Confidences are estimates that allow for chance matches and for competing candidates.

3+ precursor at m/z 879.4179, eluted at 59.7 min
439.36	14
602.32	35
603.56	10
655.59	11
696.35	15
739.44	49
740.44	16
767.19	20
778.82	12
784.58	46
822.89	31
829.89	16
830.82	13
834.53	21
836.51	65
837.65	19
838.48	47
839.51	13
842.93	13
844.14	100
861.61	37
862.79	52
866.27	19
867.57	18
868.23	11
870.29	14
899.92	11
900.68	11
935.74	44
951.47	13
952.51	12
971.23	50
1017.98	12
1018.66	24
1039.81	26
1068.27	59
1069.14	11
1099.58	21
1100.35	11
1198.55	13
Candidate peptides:
1. GIDSEGHAANFVETEQIVHYSGNR[Label:13C(6)] [99%]
Molecular formula: C106[13C]6H168N34O40; Calculated mass: 2635.2358 Da; Share of listed intensity explained: 51%; Backbone bonds with an ion: 12 of 23; From protein: Phosphatidylinositol-3-phosphatase SAC1 (Sacm1l, Q9EP69); Residues: 227-250; Taxon: Mus musculus
What each peak is:
m/z 439.36: y4
m/z 602.32: y5
m/z 655.59: y11++ or b13-H2O++
m/z 696.35: b7
m/z 739.44: y6
m/z 740.44: y6 M+1
m/z 784.58: y21+++
m/z 822.89: y22+++
m/z 838.48: y7 or b9
m/z 842.93: y14++
m/z 899.92: y15++ or b17++
m/z 935.74: y16++
m/z 951.47: y8
m/z 971.23: y17++
m/z 1017.98: b19++
m/z 1039.81: y18++
m/z 1068.27: y19++
m/z 1099.58: b11 or b20++
m/z 1198.55: b12

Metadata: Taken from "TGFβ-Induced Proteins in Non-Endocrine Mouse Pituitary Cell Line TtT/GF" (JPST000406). Sample source (organism): Mus musculus. Sample details: strain: TtT/GF; material: cultured cells; silac mix: vehicle (light) and SB431542 TGFβ receptor I inhibitor (heavy); fraction: fraction 5. Protein digestion was performed with trypsin. Recorded on LTQ Orbitrap. Fragments were measured at unit resolution, so match them within 0.5 m/z.